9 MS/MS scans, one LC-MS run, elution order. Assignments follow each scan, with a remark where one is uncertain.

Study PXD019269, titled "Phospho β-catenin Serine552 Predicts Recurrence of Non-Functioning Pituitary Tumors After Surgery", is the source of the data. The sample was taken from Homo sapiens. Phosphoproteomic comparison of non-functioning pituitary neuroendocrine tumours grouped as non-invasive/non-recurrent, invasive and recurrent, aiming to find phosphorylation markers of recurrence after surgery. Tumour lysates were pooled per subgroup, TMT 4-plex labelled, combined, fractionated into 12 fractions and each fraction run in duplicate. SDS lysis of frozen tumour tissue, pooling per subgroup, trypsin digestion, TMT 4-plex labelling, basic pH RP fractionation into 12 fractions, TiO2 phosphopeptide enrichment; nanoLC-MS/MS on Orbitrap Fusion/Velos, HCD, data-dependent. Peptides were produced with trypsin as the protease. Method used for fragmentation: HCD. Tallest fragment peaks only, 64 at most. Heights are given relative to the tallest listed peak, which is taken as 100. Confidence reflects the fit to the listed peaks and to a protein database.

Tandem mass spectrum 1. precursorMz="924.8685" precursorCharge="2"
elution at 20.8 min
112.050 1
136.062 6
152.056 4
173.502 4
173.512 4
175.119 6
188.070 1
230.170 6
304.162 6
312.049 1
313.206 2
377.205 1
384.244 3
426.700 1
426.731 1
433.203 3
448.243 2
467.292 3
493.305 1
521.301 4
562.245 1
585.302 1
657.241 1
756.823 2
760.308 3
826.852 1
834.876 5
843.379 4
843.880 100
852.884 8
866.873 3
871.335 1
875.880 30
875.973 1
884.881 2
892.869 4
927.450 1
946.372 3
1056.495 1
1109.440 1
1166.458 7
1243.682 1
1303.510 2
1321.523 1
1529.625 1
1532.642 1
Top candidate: (tmt)-M(ox)AHGYGEES(ph)EEER
Probability: 99%
Alternatives: none in contention
Formula: C69[13C]4H111N19[15N]O32PS; Monoisotopic mass: 1847.7236 Da; Precursor mass error: -0.6 ppm
Assignments:
112.050 1 ?
136.062 6 ?
152.056 4 ?
173.502 4 ?
173.512 4 ?
175.119 6 y1
188.070 1 ?
230.170 6 tag ion
304.162 6 y2
312.049 1 ?
313.206 2 ?
377.205 1 b1
384.244 3 b2-CH4SO
426.700 1 ?
426.731 1 ?
433.203 3 y3
448.243 2 b2
467.292 3 ?
493.305 1 ?
521.301 4 b3-CH4SO
562.245 1 y4
585.302 1 b3
657.241 1 ?
756.823 2 ?
760.308 3 y6-H3PO4
826.852 1 ?
834.876 5 ?
843.379 4 ?
843.880 100 ?
852.884 8 ?
866.873 3 ?
871.335 1 ?
875.880 30 precursor-H3PO4²⁺
875.973 1 ?
884.881 2 ?
892.869 4 precursor-CH4SO²⁺
927.450 1 b7-CH4SO
946.372 3 y8-H3PO4
1056.495 1 b8-CH4SO
1109.440 1 y9-H3PO4
1166.458 7 y10-H3PO4
1243.682 1 ?
1303.510 2 y11-H3PO4
1321.523 1 ?
1529.625 1 ?
1532.642 1 ?

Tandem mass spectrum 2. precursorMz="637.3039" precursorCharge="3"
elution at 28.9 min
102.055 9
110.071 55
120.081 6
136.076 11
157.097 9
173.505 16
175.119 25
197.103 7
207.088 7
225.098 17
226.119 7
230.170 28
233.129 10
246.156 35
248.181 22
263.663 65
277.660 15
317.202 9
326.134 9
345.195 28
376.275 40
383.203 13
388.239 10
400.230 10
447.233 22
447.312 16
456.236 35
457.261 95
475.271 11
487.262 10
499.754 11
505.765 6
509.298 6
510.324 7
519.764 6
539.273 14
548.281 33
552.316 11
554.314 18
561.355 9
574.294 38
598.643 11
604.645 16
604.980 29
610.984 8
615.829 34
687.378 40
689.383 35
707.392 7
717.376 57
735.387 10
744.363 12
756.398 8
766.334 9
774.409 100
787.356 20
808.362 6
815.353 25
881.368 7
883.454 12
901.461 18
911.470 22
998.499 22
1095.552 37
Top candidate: (tmt)-SAS(ph)PYPSHSLSSPQR
Probability: 99%
Alternatives: none in contention
Formula: C76[13C]4H126N22[15N]O29P; Monoisotopic mass: 1908.8934 Da; Precursor mass error: -1.8 ppm
Assignments:
102.055 9 ?
110.071 55 imm H
120.081 6 ?
136.076 11 imm Y
157.097 9 ?
173.505 16 ?
175.119 25 y1
197.103 7 int SH-CO
207.088 7 int SH-H2O
225.098 17 int SH
226.119 7 int PQ
230.170 28 tag ion
233.129 10 ?
246.156 35 ?
248.181 22 ?
263.663 65 ?
277.660 15 ?
317.202 9 b1
326.134 9 ?
345.195 28 ?
376.275 40 ?
383.203 13 y3-NH3
388.239 10 b2
400.230 10 y3
447.233 22 y8-H2O²⁺
447.312 16 ?
456.236 35 y8²⁺
457.261 95 b3-H3PO4
475.271 11 ?
487.262 10 y4
499.754 11 y9²⁺
505.765 6 ?
509.298 6 ?
510.324 7 ?
519.764 6 b8-H3PO4²⁺
539.273 14 y10-H2O²⁺
548.281 33 y10²⁺
552.316 11 ?
554.314 18 b4-H3PO4
561.355 9 ?
574.294 38 y5
598.643 11 ?
604.645 16 precursor-H3PO4³⁺
604.980 29 precursor-H3PO4³⁺+i
610.984 8 ?
615.829 34 ?
687.378 40 y6
689.383 35 ?
707.392 7 ?
717.376 57 b5-H3PO4
735.387 10 ?
744.363 12 ?
756.398 8 y7-H2O
766.334 9 ?
774.409 100 y7
787.356 20 a5
808.362 6 ?
815.353 25 b5
881.368 7 ?
883.454 12 ?
901.461 18 b7-H3PO4
911.470 22 y8
998.499 22 y9
1095.552 37 y10

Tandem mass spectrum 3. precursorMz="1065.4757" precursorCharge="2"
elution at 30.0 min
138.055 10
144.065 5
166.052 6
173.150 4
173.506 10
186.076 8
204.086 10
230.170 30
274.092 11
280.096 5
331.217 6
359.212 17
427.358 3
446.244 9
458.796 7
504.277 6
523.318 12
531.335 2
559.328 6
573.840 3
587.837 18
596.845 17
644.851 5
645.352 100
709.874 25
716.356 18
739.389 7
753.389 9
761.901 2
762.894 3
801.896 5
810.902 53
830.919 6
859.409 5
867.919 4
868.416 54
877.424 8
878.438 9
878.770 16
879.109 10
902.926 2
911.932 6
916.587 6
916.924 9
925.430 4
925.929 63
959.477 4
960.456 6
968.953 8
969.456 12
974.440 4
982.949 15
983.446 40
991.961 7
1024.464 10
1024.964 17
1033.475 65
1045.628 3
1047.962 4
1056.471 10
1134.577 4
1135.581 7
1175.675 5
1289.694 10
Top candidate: (tmt)-ESLK(tmt)EEDESDDDNM(ox)
Probability: 99%
Alternatives: none in contention
Formula: C79[13C]8H138N18[15N]2O39S; Monoisotopic mass: 2128.9360 Da; Precursor mass error: +0.4 ppm
Assignments:
138.055 10 ?
144.065 5 ?
166.052 6 y1
173.150 4 ?
173.506 10 ?
186.076 8 ?
204.086 10 ?
230.170 30 tag ion
274.092 11 ?
280.096 5 y2
331.217 6 a1
359.212 17 b1
427.358 3 ?
446.244 9 b2
458.796 7 ?
504.277 6 ?
523.318 12 ?
531.335 2 a3
559.328 6 b3
573.840 3 ?
587.837 18 ?
596.845 17 ?
644.851 5 ?
645.352 100 b7²⁺
709.874 25 b8²⁺
716.356 18 ?
739.389 7 ?
753.389 9 b9²⁺
761.901 2 ?
762.894 3 ?
801.896 5 b10-H2O²⁺
810.902 53 b10²⁺
830.919 6 ?
859.409 5 b11-H2O²⁺
867.919 4 ?
868.416 54 b11²⁺
877.424 8 ?
878.438 9 ?
878.770 16 ?
879.109 10 ?
902.926 2 ?
911.932 6 ?
916.587 6 b4
916.924 9 b12-H2O²⁺
925.430 4 ?
925.929 63 b12²⁺
959.477 4 ?
960.456 6 ?
968.953 8 ?
969.456 12 ?
974.440 4 b13-NH3²⁺
982.949 15 b13²⁺
983.446 40 ?
991.961 7 ?
1024.464 10 ?
1024.964 17 ?
1033.475 65 precursor-CH4SO²⁺
1045.628 3 b5
1047.962 4 ?
1056.471 10 precursor-H2O²⁺
1134.577 4 ?
1135.581 7 ?
1175.675 5 ?
1289.694 10 b7

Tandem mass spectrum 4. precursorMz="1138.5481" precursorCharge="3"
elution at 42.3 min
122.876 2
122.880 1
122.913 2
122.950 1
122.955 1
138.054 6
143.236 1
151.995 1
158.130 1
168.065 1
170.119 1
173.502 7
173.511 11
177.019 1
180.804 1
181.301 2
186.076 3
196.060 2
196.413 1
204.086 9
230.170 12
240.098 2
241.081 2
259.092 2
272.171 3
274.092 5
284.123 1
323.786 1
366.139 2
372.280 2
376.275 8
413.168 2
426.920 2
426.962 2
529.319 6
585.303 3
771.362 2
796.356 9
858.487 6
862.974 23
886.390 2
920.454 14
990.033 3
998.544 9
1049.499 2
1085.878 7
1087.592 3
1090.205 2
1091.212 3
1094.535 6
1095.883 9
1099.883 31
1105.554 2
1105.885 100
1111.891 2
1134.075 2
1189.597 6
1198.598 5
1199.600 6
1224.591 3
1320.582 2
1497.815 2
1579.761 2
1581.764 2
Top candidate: (tmt)-GIEFEDES(ph)SDRDARPALETQPQQEK(tmt)
Probability: 50%
Alternatives: (tmt)-GIEFEDESS(ph)DRDARPALETQPQQEK(tmt) (40%)
The fragments leave the site open.
Assignments, assuming the first:
122.876 2 ?
122.880 1 ?
122.913 2 ?
122.950 1 ?
122.955 1 ?
138.054 6 ?
143.236 1 ?
151.995 1 ?
158.130 1 ?
168.065 1 ?
170.119 1 ?
173.502 7 ?
173.511 11 ?
177.019 1 ?
180.804 1 ?
181.301 2 ?
186.076 3 ?
196.060 2 ?
196.413 1 ?
204.086 9 ?
230.170 12 tag ion
240.098 2 ?
241.081 2 ?
259.092 2 ?
272.171 3 ?
274.092 5 ?
284.123 1 ?
323.786 1 ?
366.139 2 ?
372.280 2 a2
376.275 8 y1
413.168 2 ?
426.920 2 ?
426.962 2 ?
529.319 6 b3
585.303 3 ?
771.362 2 ?
796.356 9 b12-H3PO4²⁺
858.487 6 y5
862.974 23 y13²⁺
886.390 2 ?
920.454 14 b6
990.033 3 y15-NH3²⁺
998.544 9 y15²⁺
1049.499 2 b7
1085.878 7 ?
1087.592 3 y7
1090.205 2 ?
1091.212 3 ?
1094.535 6 ?
1095.883 9 ?
1099.883 31 ?
1105.554 2 ?
1105.885 100 precursor-H3PO4³⁺
1111.891 2 ?
1134.075 2 y18-H3PO4²⁺
1189.597 6 ?
1198.598 5 y19-H3PO4²⁺
1199.600 6 y8-NH3
1224.591 3 ?
1320.582 2 b10-H3PO4
1497.815 2 y11
1579.761 2 ?
1581.764 2 ?

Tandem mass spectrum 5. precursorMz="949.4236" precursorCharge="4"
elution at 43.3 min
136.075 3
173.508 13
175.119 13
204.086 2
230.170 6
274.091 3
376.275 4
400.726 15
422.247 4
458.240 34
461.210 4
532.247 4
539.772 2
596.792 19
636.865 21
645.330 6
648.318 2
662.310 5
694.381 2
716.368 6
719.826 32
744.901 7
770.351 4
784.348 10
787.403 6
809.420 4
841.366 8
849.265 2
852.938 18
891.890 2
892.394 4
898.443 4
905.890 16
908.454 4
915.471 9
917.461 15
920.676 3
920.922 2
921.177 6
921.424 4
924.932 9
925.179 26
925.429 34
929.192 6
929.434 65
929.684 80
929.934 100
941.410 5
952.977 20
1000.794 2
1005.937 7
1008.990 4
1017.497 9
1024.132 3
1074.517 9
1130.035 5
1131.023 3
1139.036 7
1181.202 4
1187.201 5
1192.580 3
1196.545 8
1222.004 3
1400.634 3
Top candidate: (tmt)-LRGEDDYNMDENEAES(ph)ETDK(tmt)QAALAGNDR
Probability: 98%
Alternatives: none in contention
Formula: C145[13C]8H243N42[15N]2O64PS; Monoisotopic mass: 3793.6780 Da; Precursor mass error: -3.3 ppm
Assignments:
136.075 3 imm Y
173.508 13 ?
175.119 13 y1
204.086 2 ?
230.170 6 tag ion
274.091 3 ?
376.275 4 ?
400.726 15 b5²⁺
422.247 4 ?
458.240 34 b6²⁺
461.210 4 y4
532.247 4 y5
539.772 2 b7²⁺
596.792 19 b8²⁺
636.865 21 y10²⁺
645.330 6 y6
648.318 2 ?
662.310 5 b9²⁺
694.381 2 y11²⁺
716.368 6 y7
719.826 32 b10²⁺
744.901 7 y12²⁺
770.351 4 ?
784.348 10 b11²⁺
787.403 6 y8
809.420 4 y13²⁺
841.366 8 b12²⁺
849.265 2 ?
852.938 18 ?
891.890 2 ?
892.394 4 ?
898.443 4 b6-NH3
905.890 16 b13²⁺
908.454 4 y15-H3PO4²⁺
915.471 9 b6
917.461 15 ?
920.676 3 ?
920.922 2 ?
921.177 6 ?
921.424 4 ?
924.932 9 precursor-H3PO4⁴⁺
925.179 26 precursor-H3PO4⁴⁺+i
925.429 34 precursor-H3PO4⁴⁺+2i
929.192 6 ?
929.434 65 ?
929.684 80 ?
929.934 100 ?
941.410 5 b14²⁺
952.977 20 ?
1000.794 2 ?
1005.937 7 b15²⁺
1008.990 4 ?
1017.497 9 ?
1024.132 3 ?
1074.517 9 ?
1130.035 5 y19-H3PO4²⁺
1131.023 3 ?
1139.036 7 ?
1181.202 4 ?
1187.201 5 ?
1192.580 3 b8
1196.545 8 ?
1222.004 3 ?
1400.634 3 ?

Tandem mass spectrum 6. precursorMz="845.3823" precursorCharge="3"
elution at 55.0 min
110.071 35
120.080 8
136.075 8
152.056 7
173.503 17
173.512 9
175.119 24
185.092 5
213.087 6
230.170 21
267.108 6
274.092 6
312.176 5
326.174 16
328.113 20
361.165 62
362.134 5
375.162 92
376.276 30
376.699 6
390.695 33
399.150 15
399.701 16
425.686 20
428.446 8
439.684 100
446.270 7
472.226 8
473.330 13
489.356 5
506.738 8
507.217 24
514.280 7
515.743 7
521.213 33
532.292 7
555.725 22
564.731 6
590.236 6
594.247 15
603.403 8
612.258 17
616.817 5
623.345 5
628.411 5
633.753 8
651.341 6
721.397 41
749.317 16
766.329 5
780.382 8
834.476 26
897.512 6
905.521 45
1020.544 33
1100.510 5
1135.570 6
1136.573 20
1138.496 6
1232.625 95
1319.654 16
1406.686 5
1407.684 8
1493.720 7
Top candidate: (tmt)-S(ph)GSAHEYSSSPDDAIFQSLAR
Probability: 95%
Alternatives: none in contention
Formula: C102[13C]4H162N28[15N]O41P; Monoisotopic mass: 2533.1325 Da; Precursor mass error: -2.9 ppm
Assignments:
110.071 35 imm H
120.080 8 imm F
136.075 8 imm Y
152.056 7 ?
173.503 17 ?
173.512 9 ?
175.119 24 y1
185.092 5 int SP
213.087 6 int PD
230.170 21 tag ion
267.108 6 int HE
274.092 6 ?
312.176 5 ?
326.174 16 b5-H3PO4²⁺
328.113 20 int PDD
361.165 62 ?
362.134 5 ?
375.162 92 b5²⁺
376.276 30 ?
376.699 6 ?
390.695 33 b6-H3PO4²⁺
399.150 15 int PDDA
399.701 16 ?
425.686 20 ?
428.446 8 ?
439.684 100 b6²⁺
446.270 7 y4
472.226 8 b7-H3PO4²⁺
473.330 13 ?
489.356 5 ?
506.738 8 ?
507.217 24 ?
514.280 7 b4-H3PO4
515.743 7 b8-H3PO4²⁺
521.213 33 b7²⁺
532.292 7 ?
555.725 22 b8-H2O²⁺
564.731 6 b8²⁺
590.236 6 ?
594.247 15 b4-H2O
603.403 8 ?
612.258 17 b4
616.817 5 y11²⁺
623.345 5 ?
628.411 5 ?
633.753 8 ?
651.341 6 b5-H3PO4
721.397 41 y6
749.317 16 b5
766.329 5 b13-H3PO4²⁺
780.382 8 b6-H3PO4
834.476 26 y7
897.512 6 ?
905.521 45 y8
1020.544 33 y9
1100.510 5 ?
1135.570 6 y10
1136.573 20 ?
1138.496 6 ?
1232.625 95 y11
1319.654 16 y12
1406.686 5 y13
1407.684 8 y13+i
1493.720 7 y14

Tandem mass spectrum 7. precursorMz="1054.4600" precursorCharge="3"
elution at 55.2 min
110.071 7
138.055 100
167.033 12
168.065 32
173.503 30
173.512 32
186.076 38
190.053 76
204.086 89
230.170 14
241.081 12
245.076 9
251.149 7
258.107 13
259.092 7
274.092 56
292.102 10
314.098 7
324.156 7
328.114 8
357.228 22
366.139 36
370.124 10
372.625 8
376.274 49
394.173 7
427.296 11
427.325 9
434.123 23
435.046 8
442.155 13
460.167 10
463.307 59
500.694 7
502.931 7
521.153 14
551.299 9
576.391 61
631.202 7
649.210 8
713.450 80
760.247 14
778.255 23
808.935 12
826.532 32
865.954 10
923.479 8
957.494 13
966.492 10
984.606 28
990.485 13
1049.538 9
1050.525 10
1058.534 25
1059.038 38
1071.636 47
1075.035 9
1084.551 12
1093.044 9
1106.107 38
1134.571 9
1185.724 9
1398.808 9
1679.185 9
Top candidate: (ac)-M(ox)EDSQETS(ph)PSSNNSSEELSSALHLSK(tmt)
Probability: 90%
Alternatives: none in contention
Formula: C121[13C]4H203N33[15N]O57PS; Monoisotopic mass: 3160.3594 Da; Precursor mass error: -0.4 ppm
Assignments:
110.071 7 imm H
138.055 100 ?
167.033 12 ?
168.065 32 ?
173.503 30 ?
173.512 32 ?
186.076 38 ?
190.053 76 b1
204.086 89 ?
230.170 14 tag ion
241.081 12 int EE-H2O
245.076 9 int ED
251.149 7 int LH
258.107 13 int QE
259.092 7 int EE
274.092 56 ?
292.102 10 ?
314.098 7 ?
324.156 7 ?
328.114 8 ?
357.228 22 y4²⁺
366.139 36 ?
370.124 10 b3-CH4SO
372.625 8 ?
376.274 49 y1
394.173 7 ?
427.296 11 ?
427.325 9 ?
434.123 23 b3
435.046 8 ?
442.155 13 ?
460.167 10 int EDSQ
463.307 59 y2
500.694 7 ?
502.931 7 ?
521.153 14 b4
551.299 9 ?
576.391 61 y3
631.202 7 b5-H2O
649.210 8 b5
713.450 80 y4
760.247 14 b6-H2O
778.255 23 b6
808.935 12 y13²⁺
826.532 32 y5
865.954 10 y14²⁺
923.479 8 ?
957.494 13 y16-H2O²⁺
966.492 10 y16²⁺
984.606 28 y7
990.485 13 ?
1049.538 9 y18-H2O²⁺
1050.525 10 ?
1058.534 25 y18²⁺
1059.038 38 y18²⁺+i
1071.636 47 y8
1075.035 9 ?
1084.551 12 ?
1093.044 9 y19-H3PO4²⁺
1106.107 38 ?
1134.571 9 ?
1185.724 9 ?
1398.808 9 ?
1679.185 9 ?

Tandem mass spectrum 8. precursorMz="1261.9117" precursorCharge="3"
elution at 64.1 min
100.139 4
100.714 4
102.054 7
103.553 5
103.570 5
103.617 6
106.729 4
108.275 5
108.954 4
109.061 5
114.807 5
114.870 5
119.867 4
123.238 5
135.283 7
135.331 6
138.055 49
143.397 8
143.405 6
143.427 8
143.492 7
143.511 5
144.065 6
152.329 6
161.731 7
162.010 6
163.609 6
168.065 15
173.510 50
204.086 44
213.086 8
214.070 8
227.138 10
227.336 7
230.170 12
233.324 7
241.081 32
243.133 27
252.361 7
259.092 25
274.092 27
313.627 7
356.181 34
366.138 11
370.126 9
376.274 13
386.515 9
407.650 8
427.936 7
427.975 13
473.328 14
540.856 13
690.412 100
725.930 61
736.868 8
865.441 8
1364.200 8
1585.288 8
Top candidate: (ac)-ALEVGDM(ox)EDGQLS(ph)DSDSDMTVAPSDRPLQLPK(tmt)
Probability: 15%
Alternatives: (ac)-ALEVGDM(ox)EDGQLSDS(ph)DSDMTVAPSDRPLQLPK(tmt) (15%); (ac)-ALEVGDM(ox)EDGQLSDSDS(ph)DMTVAPSDRPLQLPK(tmt) (10%); (ac)-ALEVGDMEDGQLS(ph)DSDSDM(ox)TVAPSDRPLQLPK(tmt) (10%)
The fragments leave the site open.
Assignments, assuming the first:
100.139 4 ?
100.714 4 ?
102.054 7 imm E
103.553 5 ?
103.570 5 ?
103.617 6 ?
106.729 4 ?
108.275 5 ?
108.954 4 ?
109.061 5 ?
114.807 5 ?
114.870 5 ?
119.867 4 ?
123.238 5 ?
135.283 7 ?
135.331 6 ?
138.055 49 ?
143.397 8 ?
143.405 6 ?
143.427 8 ?
143.492 7 ?
143.511 5 ?
144.065 6 ?
152.329 6 ?
161.731 7 ?
162.010 6 ?
163.609 6 ?
168.065 15 ?
173.510 50 ?
204.086 44 ?
213.086 8 ?
214.070 8 ?
227.138 10 b2
227.336 7 ?
230.170 12 tag ion
233.324 7 ?
241.081 32 ?
243.133 27 ?
252.361 7 ?
259.092 25 ?
274.092 27 ?
313.627 7 ?
356.181 34 b3
366.138 11 ?
370.126 9 ?
376.274 13 y1
386.515 9 ?
407.650 8 ?
427.936 7 ?
427.975 13 ?
473.328 14 y2
540.856 13 y7²⁺
690.412 100 y10²⁺
725.930 61 y11²⁺
736.868 8 ?
865.441 8 ?
1364.200 8 ?
1585.288 8 ?

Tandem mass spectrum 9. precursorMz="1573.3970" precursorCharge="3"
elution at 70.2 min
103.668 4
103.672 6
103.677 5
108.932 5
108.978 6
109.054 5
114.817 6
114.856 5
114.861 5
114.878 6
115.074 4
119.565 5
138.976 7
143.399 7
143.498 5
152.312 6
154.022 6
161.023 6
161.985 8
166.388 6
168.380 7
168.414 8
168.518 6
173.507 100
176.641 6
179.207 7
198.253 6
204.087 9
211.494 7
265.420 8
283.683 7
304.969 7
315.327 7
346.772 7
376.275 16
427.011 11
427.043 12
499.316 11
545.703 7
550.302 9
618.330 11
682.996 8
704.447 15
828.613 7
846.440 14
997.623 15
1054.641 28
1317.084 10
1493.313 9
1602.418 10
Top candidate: (tmt)-DSSVLDGTDSQTGNDEEAFDFFEEQDQVAEEGPPVQSLK(tmt)
Probability: 60%
Alternatives: none in contention
Assignments:
103.668 4 ?
103.672 6 ?
103.677 5 ?
108.932 5 ?
108.978 6 ?
109.054 5 ?
114.817 6 ?
114.856 5 ?
114.861 5 ?
114.878 6 ?
115.074 4 ?
119.565 5 ?
138.976 7 ?
143.399 7 ?
143.498 5 ?
152.312 6 ?
154.022 6 ?
161.023 6 ?
161.985 8 ?
166.388 6 ?
168.380 7 ?
168.414 8 ?
168.518 6 ?
173.507 100 ?
176.641 6 ?
179.207 7 ?
198.253 6 ?
204.087 9 ?
211.494 7 ?
265.420 8 ?
283.683 7 ?
304.969 7 ?
315.327 7 ?
346.772 7 ?
376.275 16 y1
427.011 11 ?
427.043 12 ?
499.316 11 y7²⁺
545.703 7 ?
550.302 9 ?
618.330 11 b4
682.996 8 ?
704.447 15 y4
828.613 7 ?
846.440 14 b6
997.623 15 y7
1054.641 28 y8
1317.084 10 ?
1493.313 9 ?
1602.418 10 ?